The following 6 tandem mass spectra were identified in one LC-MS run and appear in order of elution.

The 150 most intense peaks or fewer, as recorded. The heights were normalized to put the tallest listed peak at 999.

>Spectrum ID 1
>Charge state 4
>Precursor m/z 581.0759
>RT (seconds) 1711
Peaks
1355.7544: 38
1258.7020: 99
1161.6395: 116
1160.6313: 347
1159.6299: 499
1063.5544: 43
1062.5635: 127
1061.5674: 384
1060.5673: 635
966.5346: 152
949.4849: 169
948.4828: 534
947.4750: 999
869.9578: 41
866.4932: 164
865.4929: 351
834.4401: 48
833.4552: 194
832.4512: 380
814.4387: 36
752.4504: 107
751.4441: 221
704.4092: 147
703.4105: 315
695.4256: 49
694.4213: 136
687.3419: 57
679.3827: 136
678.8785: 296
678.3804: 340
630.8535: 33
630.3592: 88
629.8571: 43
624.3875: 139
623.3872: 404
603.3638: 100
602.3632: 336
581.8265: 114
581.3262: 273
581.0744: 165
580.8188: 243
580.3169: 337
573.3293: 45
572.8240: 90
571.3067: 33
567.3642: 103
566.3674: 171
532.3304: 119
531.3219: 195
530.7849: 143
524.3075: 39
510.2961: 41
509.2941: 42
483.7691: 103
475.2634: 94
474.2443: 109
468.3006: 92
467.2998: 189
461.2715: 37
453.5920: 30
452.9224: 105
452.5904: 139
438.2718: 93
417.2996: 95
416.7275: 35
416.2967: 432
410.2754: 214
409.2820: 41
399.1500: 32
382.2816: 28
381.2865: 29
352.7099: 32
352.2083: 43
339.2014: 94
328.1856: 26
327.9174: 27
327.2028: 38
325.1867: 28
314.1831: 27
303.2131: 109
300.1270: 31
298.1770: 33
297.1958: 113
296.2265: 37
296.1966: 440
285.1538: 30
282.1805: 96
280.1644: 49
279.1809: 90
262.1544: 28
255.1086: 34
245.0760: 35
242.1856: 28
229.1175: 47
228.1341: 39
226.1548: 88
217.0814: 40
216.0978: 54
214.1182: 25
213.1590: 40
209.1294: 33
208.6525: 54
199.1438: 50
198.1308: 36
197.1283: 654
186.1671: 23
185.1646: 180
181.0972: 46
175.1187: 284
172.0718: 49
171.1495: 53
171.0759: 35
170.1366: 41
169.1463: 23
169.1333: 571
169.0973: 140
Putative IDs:
  KPAIGVGAGNTPVVIDETADIKR - 99%
Peak assignments:
947.4750  y8
197.1283  b4-NH3++
1060.5673  y9
948.4828  y8 isotope
1159.6299  y10
296.1966  int(PVV)
416.2967  y3
623.3872  b7
1061.5674  y9 isotope
832.4512  y7
865.4929  b10
1160.6313  y10 isotope
678.3804  y12++
602.3632  y5
703.4105  y6
678.8785  y12++ isotope
175.1187  y1
581.3262  prec++++ isotope
751.4441  b9
410.2754  b4
531.3219  y4
833.4552  y7 isotope
467.2998  b5
185.1646  int(VI-CO)
566.3674  b6
949.4849  y8 2nd isotope
581.0744  prec++++
866.4932  b10 isotope
966.5346  b11
704.4092  y6 isotope
530.7849  y9++
169.0973  int(PA)
452.5904  y12+++
624.3875  b7 isotope
694.4213  b8
679.3827  y12++ 2nd isotope
1062.5635  y9 2nd isotope
532.3304  y4 isotope
1161.6395  y10 2nd isotope
297.1958  b3
303.2131  y2
474.2443  y8++
752.4504  b9 isotope
452.9224  y12+++ isotope
483.7691  b11++
603.3638  y5 isotope
1258.7020  y11
282.1805  int(PAI)
417.2996  y3 isotope
339.2014  b8-NH3++
475.2634  b11-NH3++
438.2718  int(PAIGV)
468.3006  b5 isotope
279.1809  b3-H2O
572.8240  b13-H2O++
226.1548  b2
208.6525  y3++
216.0978  int(NT)
171.1495  int(VV-CO)
199.1438  int(VV)
172.0718  int(GN)
695.4256  b8 isotope
280.1644  b3-NH3
229.1175  int(ID)
573.3293  b13-H2O++ isotope
352.2083  y6++
629.8571  y11++
409.2820  int(PVVI)
869.9578  y17-NH3++
213.1590  int(VI)
217.0814  int(DE-CO)
228.1341  int(VGA)
524.3075  int(PVVID)
327.2028  int(IGVG)
1355.7544  y12
814.4387  y15++
245.0760  int(DE)
416.7275  y7++
298.1770  int(TPV)
209.1294  b2-NH3
571.3067  y10-H2O++
352.7099  y6++ isotope
285.1538  int(GVGA)
242.1856  int(IK)
382.2816  a4
328.1856  int(VID)
214.1182  int(GVG)
186.1671  int(VI-CO) isotope

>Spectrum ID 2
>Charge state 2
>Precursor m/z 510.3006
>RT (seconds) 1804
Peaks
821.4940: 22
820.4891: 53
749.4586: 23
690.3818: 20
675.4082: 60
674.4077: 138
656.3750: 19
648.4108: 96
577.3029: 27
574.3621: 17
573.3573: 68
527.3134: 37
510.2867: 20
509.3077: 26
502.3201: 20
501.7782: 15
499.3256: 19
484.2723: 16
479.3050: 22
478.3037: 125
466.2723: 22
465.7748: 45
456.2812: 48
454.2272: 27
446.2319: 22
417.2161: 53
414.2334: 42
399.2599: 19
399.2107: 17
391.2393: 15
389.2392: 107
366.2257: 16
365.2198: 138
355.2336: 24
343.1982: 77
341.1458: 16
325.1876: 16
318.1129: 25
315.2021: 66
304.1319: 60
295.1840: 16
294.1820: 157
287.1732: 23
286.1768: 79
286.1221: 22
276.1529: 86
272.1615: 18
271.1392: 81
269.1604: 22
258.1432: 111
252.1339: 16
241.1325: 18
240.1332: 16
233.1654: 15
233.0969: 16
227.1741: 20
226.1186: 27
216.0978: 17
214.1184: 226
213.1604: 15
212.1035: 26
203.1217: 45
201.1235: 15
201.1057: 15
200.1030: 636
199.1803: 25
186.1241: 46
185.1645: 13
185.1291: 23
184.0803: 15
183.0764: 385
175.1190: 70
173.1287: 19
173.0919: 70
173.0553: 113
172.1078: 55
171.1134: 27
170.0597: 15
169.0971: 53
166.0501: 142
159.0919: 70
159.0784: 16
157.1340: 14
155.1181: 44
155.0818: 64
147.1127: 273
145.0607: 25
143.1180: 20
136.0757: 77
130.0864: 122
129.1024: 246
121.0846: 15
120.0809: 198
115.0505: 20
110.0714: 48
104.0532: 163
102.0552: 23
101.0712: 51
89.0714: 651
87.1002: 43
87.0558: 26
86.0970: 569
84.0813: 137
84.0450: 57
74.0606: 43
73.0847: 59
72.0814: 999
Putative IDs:
  AQATGILAFK - 90%
Peak assignments:
200.1030  b2
86.0970  Imm-L/I
183.0764  b2-NH3
147.1127  y1
129.1024  y1-H2O
120.0809  Imm-F
294.1820  y2
365.2198  y3
84.0813  Imm-K-NH3
478.3037  y4
130.0864  y1-NH3
648.4108  y6
271.1392  b3
343.1982  int(ATGI)
84.0450  Imm-Q-NH3
172.1078  a2
820.4891  y8
101.0712  Imm-Q
465.7748  y9-H2O++
87.1002  Imm-L/I isotope
74.0606  Imm-T
355.2336  int(GILA)
749.4586  y7
479.3050  y4 isotope
821.4940  y8 isotope
466.2723  y9-H2O++ isotope
272.1615  int(TGI)
295.1840  y2 isotope
366.2257  y3 isotope
121.0846  Imm-F isotope
184.0803  b2-NH3 isotope
201.1057  b2 isotope

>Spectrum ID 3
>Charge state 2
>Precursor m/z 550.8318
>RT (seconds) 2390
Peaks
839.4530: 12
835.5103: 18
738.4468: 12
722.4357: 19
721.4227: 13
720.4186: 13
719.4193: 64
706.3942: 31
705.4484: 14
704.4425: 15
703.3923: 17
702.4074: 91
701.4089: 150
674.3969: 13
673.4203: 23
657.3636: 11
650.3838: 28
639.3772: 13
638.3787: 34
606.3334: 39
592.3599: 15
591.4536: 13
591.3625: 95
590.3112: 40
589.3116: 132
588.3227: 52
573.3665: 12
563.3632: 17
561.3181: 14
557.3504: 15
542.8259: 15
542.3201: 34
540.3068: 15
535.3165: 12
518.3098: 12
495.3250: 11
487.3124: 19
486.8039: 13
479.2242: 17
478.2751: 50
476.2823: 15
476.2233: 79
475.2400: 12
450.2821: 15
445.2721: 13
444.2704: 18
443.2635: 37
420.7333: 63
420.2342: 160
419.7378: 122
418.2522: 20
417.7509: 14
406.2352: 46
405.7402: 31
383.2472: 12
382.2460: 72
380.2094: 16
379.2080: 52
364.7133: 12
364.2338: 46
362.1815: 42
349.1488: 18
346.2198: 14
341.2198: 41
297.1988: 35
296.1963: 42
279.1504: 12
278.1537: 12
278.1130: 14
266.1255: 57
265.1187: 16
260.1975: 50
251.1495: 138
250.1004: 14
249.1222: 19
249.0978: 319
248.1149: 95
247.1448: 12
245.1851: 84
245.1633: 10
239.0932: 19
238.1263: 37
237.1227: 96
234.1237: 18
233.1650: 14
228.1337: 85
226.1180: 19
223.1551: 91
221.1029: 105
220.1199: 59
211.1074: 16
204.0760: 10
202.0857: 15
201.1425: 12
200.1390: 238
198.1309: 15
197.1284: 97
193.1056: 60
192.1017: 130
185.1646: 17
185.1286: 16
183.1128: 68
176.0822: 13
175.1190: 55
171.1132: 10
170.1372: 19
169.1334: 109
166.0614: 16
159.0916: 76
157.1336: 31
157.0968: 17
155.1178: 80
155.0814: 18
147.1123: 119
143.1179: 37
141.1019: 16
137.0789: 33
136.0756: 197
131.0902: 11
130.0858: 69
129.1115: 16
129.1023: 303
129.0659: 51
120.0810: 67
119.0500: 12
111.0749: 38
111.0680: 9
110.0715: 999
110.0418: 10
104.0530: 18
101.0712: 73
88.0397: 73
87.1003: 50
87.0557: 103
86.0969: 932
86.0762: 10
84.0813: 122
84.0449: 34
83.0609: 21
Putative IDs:
  QHLNLLHIL - 99%
Peak assignments:
110.0715  Imm-H
86.0969  Imm-L/I
249.0978  b2-NH3
200.1390  int(LN-CO)
420.2342  b7-NH3++
701.4089  b6-H2O
251.1495  int(HL)
589.3116  b5-NH3
419.7378  b7-H2O++
87.0557  Imm-N
248.1149  b2-H2O
702.4074  b6-H2O isotope
223.1551  int(HL-CO)
228.1337  int(LN)
245.1851  y2
476.2233  b4-NH3
101.0712  a1
382.2460  y3
719.4193  b6
420.7333  b7-NH3++ isotope
266.1255  b2
379.2080  b3
588.3227  b5-H2O
478.2751  int(HLNL)
87.1003  Imm-L/I isotope
364.2338  y3-H2O
362.1815  b3-NH3
341.2198  int(LNL)
590.3112  b5-NH3 isotope
606.3334  b5
111.0749  Imm-H isotope
542.3201  prec-NH3++
84.0449  Imm-Q-NH3
380.2094  b3 isotope
542.8259  prec-NH3++ isotope
476.2823  b8-H2O++
250.1004  b2-NH3 isotope
720.4186  b6 isotope
486.8039  y8++
475.2400  b4-H2O
201.1425  int(LN-CO) isotope
839.4530  b7-NH3
383.2472  y3 isotope
495.3250  y4

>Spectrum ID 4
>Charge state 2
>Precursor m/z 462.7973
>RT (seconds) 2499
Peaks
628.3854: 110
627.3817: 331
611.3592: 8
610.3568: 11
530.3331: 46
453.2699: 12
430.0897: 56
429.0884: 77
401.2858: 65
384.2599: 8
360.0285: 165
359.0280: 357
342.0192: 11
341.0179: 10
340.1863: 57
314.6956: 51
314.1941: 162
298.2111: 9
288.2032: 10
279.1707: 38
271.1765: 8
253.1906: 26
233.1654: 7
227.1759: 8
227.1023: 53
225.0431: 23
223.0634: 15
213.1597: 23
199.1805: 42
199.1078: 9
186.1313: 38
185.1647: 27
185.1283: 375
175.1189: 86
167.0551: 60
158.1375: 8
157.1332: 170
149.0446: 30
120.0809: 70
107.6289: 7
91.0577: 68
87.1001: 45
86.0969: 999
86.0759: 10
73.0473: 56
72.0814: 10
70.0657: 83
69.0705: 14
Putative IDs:
  IAIPELLR - 99%
Peak assignments:
86.0969  Imm-L/I
185.1283  b2
627.3817  y5
157.1332  a2
314.1941  y5++
628.3854  y5 isotope
175.1189  y1
70.0657  Imm-P
401.2858  y3
340.1863  int(IPE)
227.1023  int(PE)
314.6956  y5++ isotope
530.3331  y4
87.1001  Imm-L/I isotope
199.1805  int(LL-CO)
186.1313  b2 isotope
453.2699  int(IPEL)
610.3568  y5-NH3
288.2032  y2
199.1078  int(PE-CO)
298.2111  b3
384.2599  y3-NH3
227.1759  int(LL)
611.3592  y5-NH3 isotope
271.1765  y2-NH3
158.1375  a2 isotope

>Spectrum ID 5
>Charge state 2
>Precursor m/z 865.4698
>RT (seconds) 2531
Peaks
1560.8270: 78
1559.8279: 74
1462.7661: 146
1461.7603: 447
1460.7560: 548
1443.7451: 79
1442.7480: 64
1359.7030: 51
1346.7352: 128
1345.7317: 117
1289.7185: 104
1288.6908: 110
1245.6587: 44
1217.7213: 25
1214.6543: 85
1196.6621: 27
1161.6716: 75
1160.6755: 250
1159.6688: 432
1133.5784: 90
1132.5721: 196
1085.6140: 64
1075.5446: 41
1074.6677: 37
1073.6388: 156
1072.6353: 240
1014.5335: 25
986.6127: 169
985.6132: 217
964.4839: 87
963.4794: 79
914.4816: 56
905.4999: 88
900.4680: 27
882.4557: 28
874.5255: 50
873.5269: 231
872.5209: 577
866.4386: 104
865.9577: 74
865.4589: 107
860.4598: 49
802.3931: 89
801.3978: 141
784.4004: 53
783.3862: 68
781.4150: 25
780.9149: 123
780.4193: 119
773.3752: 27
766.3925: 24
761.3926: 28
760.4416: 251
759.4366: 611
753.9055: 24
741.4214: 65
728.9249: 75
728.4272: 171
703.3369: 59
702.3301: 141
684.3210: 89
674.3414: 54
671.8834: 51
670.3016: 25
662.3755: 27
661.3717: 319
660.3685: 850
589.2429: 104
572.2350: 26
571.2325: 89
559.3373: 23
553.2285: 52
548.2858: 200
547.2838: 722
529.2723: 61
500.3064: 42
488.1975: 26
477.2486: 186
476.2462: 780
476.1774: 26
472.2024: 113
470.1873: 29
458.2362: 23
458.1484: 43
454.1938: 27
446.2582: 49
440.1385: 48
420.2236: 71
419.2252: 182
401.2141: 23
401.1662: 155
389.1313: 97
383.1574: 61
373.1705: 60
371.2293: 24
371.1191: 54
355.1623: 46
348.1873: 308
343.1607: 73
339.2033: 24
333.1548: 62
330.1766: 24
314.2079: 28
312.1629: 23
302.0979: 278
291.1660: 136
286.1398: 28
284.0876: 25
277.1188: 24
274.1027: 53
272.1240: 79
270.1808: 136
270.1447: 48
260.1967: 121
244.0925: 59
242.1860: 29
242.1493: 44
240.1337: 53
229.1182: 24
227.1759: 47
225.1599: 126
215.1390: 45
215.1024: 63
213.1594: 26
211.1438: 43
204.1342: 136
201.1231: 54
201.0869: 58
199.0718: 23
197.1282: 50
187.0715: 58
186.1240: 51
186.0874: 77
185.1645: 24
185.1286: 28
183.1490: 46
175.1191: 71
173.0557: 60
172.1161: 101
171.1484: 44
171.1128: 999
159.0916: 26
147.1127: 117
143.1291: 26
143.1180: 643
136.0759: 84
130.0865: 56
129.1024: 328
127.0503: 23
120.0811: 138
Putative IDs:
  AVVN[+0.9840]GESSLLVLAGAGSGK - 90%
Peak assignments:
171.1128  b2
660.3685  y8
476.2462  y6
547.2838  y7
143.1180  a2
759.4366  y9
872.5209  y10
1460.7560  y16
1461.7603  y16 isotope
1159.6688  y13
129.1024  y1-H2O
661.3717  y8 isotope
348.1873  y4
302.0979  int(N[+0.9840]GE)
760.4416  y9 isotope
1160.6755  y13 isotope
1072.6353  y12
873.5269  y10 isotope
985.6132  y11
548.2858  y7 isotope
477.2486  y6 isotope
419.2252  y5
986.6127  y11 isotope
1073.6388  y12 isotope
401.1662  int(VN[+0.9840]GE)
1462.7661  y16 2nd isotope
204.1342  y2
291.1660  y3
270.1808  b3
1346.7352  y15 isotope
780.9149  y17++ isotope
780.4193  y17++
147.1127  y1
1345.7317  y15
172.1161  b2 isotope
389.1313  int(N[+0.9840]GES)
1443.7451  y16-NH3
272.1240  int(VN[+0.9840]G)
1560.8270  y17 isotope
186.0874  int(GAG)
1161.6716  y13 2nd isotope
1559.8279  y17
741.4214  y9-H2O
1442.7480  y16-H2O
215.1024  int(VN[+0.9840])
529.2723  y7-H2O
173.0557  int(N[+0.9840]G)
187.0715  int(GE)
130.0865  y1-NH3
201.1231  int(SL)
274.1027  int(GES)
186.1240  y2-H2O
874.5255  y10 2nd isotope
227.1759  int(LL)
242.1493  int(LAG)
242.1860  a3
314.2079  int(SLL)
185.1286  int(LA)
662.3755  y8 2nd isotope
213.1594  int(LV)
781.4150  y17++ 2nd isotope
284.0876  int(N[+0.9840]GE-H2O)
185.1645  int(LV-CO)
330.1766  y4-H2O
458.2362  y6-H2O
401.2141  y5-H2O

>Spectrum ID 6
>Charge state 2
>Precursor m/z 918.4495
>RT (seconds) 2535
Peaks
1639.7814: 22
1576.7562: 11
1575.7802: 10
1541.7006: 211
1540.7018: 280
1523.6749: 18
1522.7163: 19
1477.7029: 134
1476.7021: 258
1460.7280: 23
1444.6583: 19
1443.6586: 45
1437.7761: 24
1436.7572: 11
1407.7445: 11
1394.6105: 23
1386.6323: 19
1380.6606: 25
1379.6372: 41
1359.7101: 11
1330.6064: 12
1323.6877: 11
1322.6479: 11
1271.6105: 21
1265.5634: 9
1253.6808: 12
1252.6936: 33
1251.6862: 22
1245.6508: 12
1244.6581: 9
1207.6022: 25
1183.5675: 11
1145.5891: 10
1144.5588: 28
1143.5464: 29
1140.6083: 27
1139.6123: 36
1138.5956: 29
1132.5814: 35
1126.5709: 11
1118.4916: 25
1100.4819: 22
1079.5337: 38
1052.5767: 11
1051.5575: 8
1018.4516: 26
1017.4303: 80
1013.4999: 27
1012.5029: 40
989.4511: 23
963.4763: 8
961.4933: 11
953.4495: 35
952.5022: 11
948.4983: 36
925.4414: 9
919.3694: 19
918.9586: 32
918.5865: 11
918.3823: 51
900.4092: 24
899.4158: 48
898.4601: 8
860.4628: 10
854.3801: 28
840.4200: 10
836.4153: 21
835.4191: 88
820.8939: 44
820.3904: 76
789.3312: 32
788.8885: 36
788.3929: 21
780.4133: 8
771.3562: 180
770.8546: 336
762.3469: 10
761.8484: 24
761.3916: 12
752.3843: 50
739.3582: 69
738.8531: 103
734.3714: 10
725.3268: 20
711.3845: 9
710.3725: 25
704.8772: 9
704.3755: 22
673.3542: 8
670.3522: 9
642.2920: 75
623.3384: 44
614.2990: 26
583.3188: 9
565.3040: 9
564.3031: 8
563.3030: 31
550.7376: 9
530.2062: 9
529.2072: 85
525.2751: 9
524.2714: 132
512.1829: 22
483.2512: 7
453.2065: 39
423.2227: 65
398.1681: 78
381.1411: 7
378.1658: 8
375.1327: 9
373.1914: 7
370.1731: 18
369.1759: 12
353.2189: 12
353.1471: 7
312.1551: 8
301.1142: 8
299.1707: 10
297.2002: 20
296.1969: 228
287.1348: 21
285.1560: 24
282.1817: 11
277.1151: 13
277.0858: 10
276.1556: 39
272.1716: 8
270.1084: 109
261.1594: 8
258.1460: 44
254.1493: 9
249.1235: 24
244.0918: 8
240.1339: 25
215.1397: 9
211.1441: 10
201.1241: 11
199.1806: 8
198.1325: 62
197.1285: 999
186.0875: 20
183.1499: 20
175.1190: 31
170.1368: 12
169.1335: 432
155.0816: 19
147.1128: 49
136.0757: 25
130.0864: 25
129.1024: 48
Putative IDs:
  PVVPGDQMIM[+15.9949]EVTFEK - 98%
Peak assignments:
197.1285  b2
169.1335  a2
770.8546  y13++
1540.7018  y13
1476.7021  y13-CH4SO
296.1969  b3
1541.7006  y13 isotope
771.3562  y13++ isotope
1477.7029  y13-CH4SO isotope
524.2714  y4
270.1084  int(PGD)
738.8531  y13-CH4SO++
835.4191  y7-CH4SO
529.2072  int(PGDQM)
398.1681  int(PGDQ)
820.3904  y14++
642.2920  int(PGDQMI)
739.3582  y13-CH4SO++ isotope
423.2227  y3
198.1325  b2 isotope
752.3843  y6
147.1128  y1
899.4158  y7
129.1024  y1-H2O
1443.6586  y12
258.1460  y2-H2O
623.3384  y5
820.8939  y14++ isotope
1012.5029  y8
276.1556  y2
948.4983  y8-CH4SO
788.8885  y14-CH4SO++ isotope
1143.5464  y9
1144.5588  y9 isotope
1013.4999  y8 isotope
130.0864  y1-NH3
1207.6022  y10-CH4SO
761.8484  y13-H2O++
249.1235  int(TF)
1639.7814  y14
1271.6105  y10
788.3929  y14-CH4SO++
836.4153  y7-CH4SO isotope
297.2002  b3 isotope
1386.6323  y11
1444.6583  y12 isotope
155.0816  int(PG)
1523.6749  y13-NH3
369.1759  int(VPGD)
170.1368  a2 isotope
353.2189  int(VVPG)
201.1241  int(VT)
1575.7802  y14-CH4SO
277.0858  int(M[+15.9949]E)
762.3469  y13-H2O++ isotope
734.3714  y6-H2O
254.1493  int(VPG)
375.1327  int(DQM)
525.2751  y4 isotope
530.2062  int(PGDQM) isotope
565.3040  b6
301.1142  int(GDQ)
378.1658  int(TFE)
244.0918  int(DQ)
373.1914  int(QMI)

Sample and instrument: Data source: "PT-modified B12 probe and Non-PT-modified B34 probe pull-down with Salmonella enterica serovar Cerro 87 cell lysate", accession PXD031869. The sample under study is from Salmonella enterica subsp. enterica serovar Cerro. Pull-down of proteins from Salmonella enterica serovar Cerro 87 lysate using biotinylated DNA probes with or without phosphorothioate (PT) modification. The design compares proteins bound to the PT-modified probe (B12) with those bound to the non-PT probe (B34), which has the same sequence. Conditions of this sample: strain: Cerro 87; material: cell lysate pull-down; medium: LB; treatment: PT-modified DNA probe B12 pull-down. Peptides were generated by digestion with trypsin. Run on Q Exactive.